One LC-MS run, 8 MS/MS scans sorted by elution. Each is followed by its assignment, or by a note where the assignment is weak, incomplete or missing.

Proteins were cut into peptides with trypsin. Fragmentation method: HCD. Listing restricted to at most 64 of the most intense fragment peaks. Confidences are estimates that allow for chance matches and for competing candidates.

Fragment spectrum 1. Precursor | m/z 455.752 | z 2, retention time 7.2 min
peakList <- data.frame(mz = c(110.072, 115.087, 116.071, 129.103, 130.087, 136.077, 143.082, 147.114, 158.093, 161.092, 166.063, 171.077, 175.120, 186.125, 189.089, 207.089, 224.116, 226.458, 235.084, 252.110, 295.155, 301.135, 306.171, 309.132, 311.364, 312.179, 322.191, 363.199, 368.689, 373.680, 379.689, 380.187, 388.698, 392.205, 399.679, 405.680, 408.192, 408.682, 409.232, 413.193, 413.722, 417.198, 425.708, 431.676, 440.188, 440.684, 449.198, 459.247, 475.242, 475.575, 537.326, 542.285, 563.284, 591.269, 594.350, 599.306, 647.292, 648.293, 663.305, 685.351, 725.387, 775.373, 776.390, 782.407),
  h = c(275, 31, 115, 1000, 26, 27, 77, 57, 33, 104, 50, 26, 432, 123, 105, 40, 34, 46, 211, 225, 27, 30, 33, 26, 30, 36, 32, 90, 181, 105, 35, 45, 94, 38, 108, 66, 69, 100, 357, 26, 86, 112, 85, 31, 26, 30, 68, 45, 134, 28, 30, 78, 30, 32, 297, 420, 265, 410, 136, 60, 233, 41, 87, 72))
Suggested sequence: not identified

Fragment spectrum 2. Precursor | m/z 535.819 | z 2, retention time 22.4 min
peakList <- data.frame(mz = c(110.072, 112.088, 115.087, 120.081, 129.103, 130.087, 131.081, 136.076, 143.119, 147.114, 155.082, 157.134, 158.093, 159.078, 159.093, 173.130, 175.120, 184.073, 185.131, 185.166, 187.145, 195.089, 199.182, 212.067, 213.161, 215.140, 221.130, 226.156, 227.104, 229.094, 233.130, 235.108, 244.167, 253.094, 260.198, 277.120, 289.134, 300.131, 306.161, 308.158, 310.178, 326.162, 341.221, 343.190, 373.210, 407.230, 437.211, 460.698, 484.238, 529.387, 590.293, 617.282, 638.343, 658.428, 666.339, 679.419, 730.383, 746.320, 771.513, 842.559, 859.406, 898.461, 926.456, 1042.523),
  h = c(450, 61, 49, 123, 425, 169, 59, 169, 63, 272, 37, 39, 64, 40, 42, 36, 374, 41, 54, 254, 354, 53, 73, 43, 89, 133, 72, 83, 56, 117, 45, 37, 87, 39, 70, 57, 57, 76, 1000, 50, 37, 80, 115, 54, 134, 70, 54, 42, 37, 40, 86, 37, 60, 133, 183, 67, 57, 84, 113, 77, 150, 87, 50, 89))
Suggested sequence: NNAIELIKR (0.80)
Peak assignments:
* 112.088 = Imm-R-NH3
* 158.093 = y1-NH3+
* 175.120 = y1+
* 212.067 = b2-NH3+
* 229.094 = b2+
* 300.131 = b3+
* 529.387 = y4+
* 658.428 = y5+
* 771.513 = y6+

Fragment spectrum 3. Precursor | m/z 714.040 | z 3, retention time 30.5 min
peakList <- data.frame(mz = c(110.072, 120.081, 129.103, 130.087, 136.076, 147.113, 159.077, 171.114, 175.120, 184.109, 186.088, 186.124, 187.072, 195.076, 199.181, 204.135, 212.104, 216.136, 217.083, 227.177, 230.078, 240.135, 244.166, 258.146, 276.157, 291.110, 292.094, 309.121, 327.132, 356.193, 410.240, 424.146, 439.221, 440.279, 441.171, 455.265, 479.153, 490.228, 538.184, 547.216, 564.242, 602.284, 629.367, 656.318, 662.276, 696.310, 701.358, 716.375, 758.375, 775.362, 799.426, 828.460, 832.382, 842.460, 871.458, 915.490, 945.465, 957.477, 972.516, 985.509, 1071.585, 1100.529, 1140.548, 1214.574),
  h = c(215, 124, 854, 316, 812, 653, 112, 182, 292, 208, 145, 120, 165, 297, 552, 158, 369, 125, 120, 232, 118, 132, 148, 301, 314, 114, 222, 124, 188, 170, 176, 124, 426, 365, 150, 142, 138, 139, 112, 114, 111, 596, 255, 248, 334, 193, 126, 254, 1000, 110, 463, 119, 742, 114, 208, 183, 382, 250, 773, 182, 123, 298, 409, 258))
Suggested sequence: ILSEASALSKPEDPFDHRK (0.75)
Peak assignments:
* 110.072 = Imm-H
* 120.081 = Imm-F
* 129.103 = y1-H2O+
* 130.087 = y1-NH3+
* 147.113 = y1+
* 199.181 = a2+
* 227.177 = b2+
* 440.279 = y3+
* 799.426 = y6+
* 957.477 = y17++
* 1140.548 = y9+
Likely also present: NPNDNIGVYYEK/2 at m/z 713.34, with b2+ 212.104, y2+ 276.157, y3+ 439.221, y4+ 602.284, y5+ 701.358, y6+ 758.375, y7+ 871.458, y8+ 985.509, y9+ 1100.529, y10+ 1214.574

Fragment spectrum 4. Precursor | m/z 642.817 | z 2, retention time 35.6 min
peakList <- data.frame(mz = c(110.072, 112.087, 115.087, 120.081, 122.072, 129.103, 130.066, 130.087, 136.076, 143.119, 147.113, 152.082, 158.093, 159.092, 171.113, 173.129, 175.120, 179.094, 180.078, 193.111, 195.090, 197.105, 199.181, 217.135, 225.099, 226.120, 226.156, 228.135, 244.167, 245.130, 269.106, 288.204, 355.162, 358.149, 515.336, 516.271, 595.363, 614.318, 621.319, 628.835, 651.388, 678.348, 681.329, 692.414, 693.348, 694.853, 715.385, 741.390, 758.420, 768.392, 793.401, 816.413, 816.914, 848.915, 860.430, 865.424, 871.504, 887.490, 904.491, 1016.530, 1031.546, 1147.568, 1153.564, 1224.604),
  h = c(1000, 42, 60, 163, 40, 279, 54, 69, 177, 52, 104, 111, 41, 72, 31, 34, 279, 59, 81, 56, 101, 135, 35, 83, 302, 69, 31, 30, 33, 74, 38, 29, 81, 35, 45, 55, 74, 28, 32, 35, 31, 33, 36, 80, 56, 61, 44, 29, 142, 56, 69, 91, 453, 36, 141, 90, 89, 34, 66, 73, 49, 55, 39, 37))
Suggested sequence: HMEIIEEIDR (0.50)
Peak assignments:
* 110.072 = Imm-H
* 112.087 = Imm-R-NH3
* 158.093 = y1-NH3+
* 175.120 = y1+
* 269.106 = b2+
* 887.490 = y7+
* 1016.530 = y8+
* 1147.568 = y9+

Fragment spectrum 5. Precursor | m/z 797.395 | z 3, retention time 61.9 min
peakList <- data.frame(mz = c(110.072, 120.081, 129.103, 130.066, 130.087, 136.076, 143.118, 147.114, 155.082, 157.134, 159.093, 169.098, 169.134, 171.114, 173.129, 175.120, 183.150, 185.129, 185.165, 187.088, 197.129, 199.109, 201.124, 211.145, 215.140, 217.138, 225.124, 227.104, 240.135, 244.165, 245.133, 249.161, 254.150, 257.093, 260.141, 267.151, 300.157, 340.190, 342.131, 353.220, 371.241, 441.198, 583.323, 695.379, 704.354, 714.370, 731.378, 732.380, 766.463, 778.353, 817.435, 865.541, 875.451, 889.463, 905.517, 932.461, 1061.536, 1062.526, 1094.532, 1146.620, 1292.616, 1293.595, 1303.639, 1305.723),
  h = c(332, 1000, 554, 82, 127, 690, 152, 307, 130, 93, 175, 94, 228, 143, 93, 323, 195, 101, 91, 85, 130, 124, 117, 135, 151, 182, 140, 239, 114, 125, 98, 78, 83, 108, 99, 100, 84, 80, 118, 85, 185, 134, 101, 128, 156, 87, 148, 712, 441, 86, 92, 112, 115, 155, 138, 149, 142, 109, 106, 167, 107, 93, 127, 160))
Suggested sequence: unidentified

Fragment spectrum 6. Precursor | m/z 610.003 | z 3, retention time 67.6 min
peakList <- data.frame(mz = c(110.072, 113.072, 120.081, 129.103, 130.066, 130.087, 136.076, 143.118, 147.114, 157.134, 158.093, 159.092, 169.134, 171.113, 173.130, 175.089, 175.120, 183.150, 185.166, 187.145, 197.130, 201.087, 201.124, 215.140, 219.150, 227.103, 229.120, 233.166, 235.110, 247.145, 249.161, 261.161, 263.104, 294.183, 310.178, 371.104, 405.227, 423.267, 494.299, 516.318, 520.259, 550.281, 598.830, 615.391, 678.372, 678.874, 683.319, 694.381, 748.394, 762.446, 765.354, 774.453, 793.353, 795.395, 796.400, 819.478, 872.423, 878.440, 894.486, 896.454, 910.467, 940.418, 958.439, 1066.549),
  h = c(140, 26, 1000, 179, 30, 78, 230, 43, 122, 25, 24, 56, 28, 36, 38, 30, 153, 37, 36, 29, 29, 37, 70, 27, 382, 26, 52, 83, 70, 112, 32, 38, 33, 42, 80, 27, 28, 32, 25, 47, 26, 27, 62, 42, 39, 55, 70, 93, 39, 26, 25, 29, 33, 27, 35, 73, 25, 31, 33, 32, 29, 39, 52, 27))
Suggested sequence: not identified

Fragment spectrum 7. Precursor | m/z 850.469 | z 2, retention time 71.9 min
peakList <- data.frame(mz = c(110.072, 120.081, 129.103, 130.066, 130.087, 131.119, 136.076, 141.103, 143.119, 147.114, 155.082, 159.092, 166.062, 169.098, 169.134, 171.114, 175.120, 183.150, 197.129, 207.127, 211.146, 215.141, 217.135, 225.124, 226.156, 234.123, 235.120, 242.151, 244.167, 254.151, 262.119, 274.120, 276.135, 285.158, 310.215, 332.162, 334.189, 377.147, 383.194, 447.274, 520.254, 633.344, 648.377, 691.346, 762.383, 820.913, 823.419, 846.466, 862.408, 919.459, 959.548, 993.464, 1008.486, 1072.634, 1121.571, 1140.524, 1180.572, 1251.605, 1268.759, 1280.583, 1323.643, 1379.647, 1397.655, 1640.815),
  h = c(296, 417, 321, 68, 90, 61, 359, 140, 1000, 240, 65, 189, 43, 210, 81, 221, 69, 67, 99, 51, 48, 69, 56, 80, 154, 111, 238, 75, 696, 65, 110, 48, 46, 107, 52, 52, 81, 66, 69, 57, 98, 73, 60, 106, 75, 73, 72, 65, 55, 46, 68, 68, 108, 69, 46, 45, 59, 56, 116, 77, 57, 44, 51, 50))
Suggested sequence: WSGTPVLLEAGELLSK (0.80)
Peak assignments:
* 129.103 = y1-H2O+
* 130.087 = y1-NH3+
* 147.114 = y1+
* 159.092 = Imm-W
* 274.120 = b2+
* 846.466 = y8+
* 959.548 = y9+
* 1072.634 = y10+
* 1268.759 = y12+

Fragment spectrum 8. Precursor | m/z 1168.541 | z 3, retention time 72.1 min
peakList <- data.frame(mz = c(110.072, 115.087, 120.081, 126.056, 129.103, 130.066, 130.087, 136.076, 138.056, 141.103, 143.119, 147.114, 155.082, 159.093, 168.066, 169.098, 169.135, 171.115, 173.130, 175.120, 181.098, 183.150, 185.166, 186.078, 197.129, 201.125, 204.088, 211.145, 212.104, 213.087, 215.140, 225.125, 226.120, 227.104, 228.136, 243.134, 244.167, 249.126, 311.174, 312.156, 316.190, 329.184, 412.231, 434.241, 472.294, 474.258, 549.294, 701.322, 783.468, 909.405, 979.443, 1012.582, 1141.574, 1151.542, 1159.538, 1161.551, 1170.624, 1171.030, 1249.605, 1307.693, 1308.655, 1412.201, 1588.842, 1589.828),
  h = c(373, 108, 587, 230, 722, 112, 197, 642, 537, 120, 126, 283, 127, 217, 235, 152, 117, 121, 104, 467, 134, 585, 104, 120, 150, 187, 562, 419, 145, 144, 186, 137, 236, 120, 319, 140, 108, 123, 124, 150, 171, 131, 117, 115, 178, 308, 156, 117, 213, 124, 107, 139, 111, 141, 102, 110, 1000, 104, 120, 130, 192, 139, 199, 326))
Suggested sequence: no confident match